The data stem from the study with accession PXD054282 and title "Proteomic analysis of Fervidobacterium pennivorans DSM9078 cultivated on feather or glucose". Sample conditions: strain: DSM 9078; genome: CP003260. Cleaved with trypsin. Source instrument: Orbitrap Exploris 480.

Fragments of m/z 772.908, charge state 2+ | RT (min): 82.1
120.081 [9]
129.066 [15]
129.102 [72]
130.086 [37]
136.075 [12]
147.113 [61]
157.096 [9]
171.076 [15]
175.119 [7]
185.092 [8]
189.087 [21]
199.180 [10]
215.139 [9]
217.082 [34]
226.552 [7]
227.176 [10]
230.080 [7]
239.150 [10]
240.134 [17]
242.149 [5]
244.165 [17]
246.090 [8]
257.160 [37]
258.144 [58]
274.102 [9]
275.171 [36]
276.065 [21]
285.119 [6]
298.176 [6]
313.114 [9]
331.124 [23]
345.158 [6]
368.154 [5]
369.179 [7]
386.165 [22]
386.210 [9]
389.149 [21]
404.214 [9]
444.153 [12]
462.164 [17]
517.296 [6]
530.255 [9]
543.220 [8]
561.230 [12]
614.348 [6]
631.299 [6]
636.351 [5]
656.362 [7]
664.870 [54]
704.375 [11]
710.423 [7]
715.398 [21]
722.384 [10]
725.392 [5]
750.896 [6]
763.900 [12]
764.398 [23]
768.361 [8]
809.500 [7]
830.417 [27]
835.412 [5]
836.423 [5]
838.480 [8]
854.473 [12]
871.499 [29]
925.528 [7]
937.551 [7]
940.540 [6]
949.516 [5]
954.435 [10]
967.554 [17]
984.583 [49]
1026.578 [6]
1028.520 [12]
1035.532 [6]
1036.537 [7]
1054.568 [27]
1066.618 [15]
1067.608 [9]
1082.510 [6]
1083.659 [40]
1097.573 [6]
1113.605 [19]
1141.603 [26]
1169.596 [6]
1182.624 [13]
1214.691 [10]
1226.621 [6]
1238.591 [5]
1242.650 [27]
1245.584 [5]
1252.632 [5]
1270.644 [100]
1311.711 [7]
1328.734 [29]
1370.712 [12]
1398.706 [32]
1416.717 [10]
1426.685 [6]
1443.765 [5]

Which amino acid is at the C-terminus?
K, that is, lysine.

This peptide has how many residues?
Residues: 14.

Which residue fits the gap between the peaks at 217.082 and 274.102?
The two peaks differ by 57.020; this matches glycine (G), residue mass 57.021.

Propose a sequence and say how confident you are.
1) TDGGMVIRPTLEQK | high, 99%

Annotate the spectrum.
129.102	y1-H2O
130.086	y1-NH3
147.113	y1
189.087	a2
215.139	internal TL
217.082	b2
246.090	internal GGM
257.160	y2-H2O
258.144	y2-NH3
274.102	b3
275.171	y2
313.114	b4-H2O
331.124	b4
345.158	internal GGMV
404.214	y3
444.153	b5-H2O
462.164	b5
517.296	y4
543.220	b6-H2O
561.230	b6
656.362	y12-NH3^2
664.870	y12^2
715.398	y6
722.384	y13^2
763.900	precursor-H2O^2
764.398	precursor-NH3^2
830.417	b8
854.473	y7-NH3
871.499	y7
967.554	y8-NH3
984.583	y8
1028.520	b10
1066.618	y9-NH3
1083.659	y9
1113.605	a11
1141.603	b11
1214.691	y10
1242.650	a12
1252.632	b12-H2O
1270.644	b12
1311.711	y12-NH3
1328.734	y12
1370.712	a13
1398.706	b13
1443.765	y13

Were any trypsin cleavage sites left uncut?
There are none.

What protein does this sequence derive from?
Phosphotransacetylase (Ferpe_2063, H9UF16), residues 135 to 148.

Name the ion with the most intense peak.
The ion at m/z 1270.644 is b12, corresponding to the first 12 residues (TDGGMVIRPTLE), charge 1+.